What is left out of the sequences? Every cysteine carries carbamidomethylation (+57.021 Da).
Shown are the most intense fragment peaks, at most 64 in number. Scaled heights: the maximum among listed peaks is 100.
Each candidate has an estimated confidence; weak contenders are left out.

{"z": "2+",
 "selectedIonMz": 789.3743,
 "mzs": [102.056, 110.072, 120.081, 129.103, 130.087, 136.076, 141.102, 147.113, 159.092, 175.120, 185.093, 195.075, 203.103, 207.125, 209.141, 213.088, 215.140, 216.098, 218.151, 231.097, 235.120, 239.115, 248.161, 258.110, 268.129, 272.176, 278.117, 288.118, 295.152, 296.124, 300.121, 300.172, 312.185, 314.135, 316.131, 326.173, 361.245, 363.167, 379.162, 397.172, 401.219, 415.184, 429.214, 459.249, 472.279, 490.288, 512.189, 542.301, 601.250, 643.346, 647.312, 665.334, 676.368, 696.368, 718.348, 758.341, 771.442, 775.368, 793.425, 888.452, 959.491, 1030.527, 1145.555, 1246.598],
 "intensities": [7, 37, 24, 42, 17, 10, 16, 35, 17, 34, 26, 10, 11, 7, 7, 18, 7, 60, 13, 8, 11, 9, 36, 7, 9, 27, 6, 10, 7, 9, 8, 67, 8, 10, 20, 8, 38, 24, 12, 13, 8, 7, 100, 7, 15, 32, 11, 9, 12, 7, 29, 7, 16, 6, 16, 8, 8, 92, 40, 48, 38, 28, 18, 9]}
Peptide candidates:
#1 ETTTDAALGAGMFHR | very high, 99%
Modified residues: none
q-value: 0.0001
Protein match: Imidazole glycerol phosphate synthase hisHF (his-6, Q1K5X9)
Residues whose order the peaks leave open: E1-T2, G11-M12, F13-H14
Peak labels: y1 175.120, y3 459.249, y5 647.312, y6 718.348, y7 775.368, y8 888.452, y9 959.491, y10 1030.527, y11 1145.555, y12 1246.598, b2 231.097, y2-17 295.152, y7-17 758.341, b2-18 213.088, b3-18 314.135, b4-18 415.184, b6-18 601.250, a1 102.056, a2 203.103, int DAA 258.110, int TDA 288.118, Imm-H 110.072, Imm-F 120.081

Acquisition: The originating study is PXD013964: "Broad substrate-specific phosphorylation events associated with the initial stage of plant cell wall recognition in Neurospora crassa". Sample species: Neurospora crassa. Protease for the digest: trypsin. Measured on Q Exactive.